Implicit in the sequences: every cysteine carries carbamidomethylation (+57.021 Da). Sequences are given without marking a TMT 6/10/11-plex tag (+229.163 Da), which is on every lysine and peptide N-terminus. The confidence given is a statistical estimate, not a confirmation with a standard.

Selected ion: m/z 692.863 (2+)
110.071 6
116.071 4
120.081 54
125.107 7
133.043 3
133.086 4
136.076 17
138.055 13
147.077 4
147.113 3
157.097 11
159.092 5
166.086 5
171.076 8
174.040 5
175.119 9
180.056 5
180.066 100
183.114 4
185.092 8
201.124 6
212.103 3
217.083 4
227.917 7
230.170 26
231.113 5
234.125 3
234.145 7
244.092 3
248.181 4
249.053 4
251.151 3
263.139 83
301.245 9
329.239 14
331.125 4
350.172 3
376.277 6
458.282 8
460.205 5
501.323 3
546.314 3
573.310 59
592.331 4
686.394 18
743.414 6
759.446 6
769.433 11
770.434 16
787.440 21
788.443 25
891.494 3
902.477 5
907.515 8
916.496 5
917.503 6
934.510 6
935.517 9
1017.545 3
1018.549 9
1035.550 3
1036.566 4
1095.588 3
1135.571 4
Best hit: VEDLTFTSPF, almost certain, 99%
PTMs: only the fixed ones | Calculated monoisotopic mass: 1383.7125 Da | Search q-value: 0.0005 | Cleavage: one end was not made by the enzyme | Order not fixed by the main ion series: none
Fragment matches: 120.08 is imm F; 157.10 is internal SP-CO; 166.09 is y1; 185.09 is internal SP; 230.17 is intact tag; 263.14 is y2; 301.25 is a1; 329.24 is b1; 350.17 is y3; 458.28 is b2; 573.31 is b3; 686.39 is b4; 759.45 is a5; 769.43 is b5-H2O; 787.44 is b5; 916.50 is b6-H2O; 917.50 is b6-H2O 13C; 934.51 is b6; 1017.55 is b7-H2O; 1035.55 is b7

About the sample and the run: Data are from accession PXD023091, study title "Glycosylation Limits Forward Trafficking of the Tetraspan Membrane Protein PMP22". Species sampled: Homo sapiens. HEK293 cells transfected with myc-PMP22 variants; anti-myc co-IP from CHAPS lysates, chloroform/methanol precipitation, trypsin digestion, TMT 6-plex labelling; MudPIT LC-MS/MS on Q Exactive HF or Exploris 480, DDA HCD. Recorded for this sample: strain: HEK293; material: cell lysate; treatment: anti-myc co-immunoprecipitation (PMP22 bait); extract: anti-myc immunoprecipitate; method: TMT 6-plex, MudPIT LC-MS/MS. Proteins were proteolysed with trypsin. The peptide ions were fragmented by HCD.